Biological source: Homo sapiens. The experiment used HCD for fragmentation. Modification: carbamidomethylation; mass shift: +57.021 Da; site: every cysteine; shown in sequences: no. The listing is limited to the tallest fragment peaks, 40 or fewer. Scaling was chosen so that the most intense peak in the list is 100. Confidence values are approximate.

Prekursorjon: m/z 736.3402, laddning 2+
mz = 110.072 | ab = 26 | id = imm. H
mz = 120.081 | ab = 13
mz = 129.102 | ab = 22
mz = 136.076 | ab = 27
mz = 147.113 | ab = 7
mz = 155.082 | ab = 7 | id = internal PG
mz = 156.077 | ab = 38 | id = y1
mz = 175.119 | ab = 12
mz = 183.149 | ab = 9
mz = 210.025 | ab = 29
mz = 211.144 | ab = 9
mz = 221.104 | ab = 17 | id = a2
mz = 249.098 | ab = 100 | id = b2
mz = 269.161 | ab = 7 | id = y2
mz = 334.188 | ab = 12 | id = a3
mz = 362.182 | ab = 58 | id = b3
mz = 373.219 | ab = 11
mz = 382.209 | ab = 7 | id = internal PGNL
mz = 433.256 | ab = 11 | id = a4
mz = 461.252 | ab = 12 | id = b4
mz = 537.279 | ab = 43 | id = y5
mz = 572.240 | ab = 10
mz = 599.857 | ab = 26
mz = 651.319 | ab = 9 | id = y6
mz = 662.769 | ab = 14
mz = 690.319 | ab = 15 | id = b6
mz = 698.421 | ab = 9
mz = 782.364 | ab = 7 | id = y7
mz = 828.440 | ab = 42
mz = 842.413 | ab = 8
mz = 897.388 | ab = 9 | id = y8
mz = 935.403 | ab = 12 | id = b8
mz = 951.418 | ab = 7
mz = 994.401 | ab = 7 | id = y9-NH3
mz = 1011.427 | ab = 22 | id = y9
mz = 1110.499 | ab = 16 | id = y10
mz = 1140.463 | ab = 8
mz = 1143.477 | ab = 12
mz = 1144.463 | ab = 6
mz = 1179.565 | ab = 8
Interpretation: (-17.03)-QHIVNDMNPGNLH (confident)
Mods: cyclisation to pyroglutamate on the N-terminus; Formula: C62H94N20O20S; Share of listed intensity explained: 60%; Backbone bonds with an ion: 9 of 12; Taxon: Homo sapiens; Order not shown by the fragments: Q1-H2, P9-N11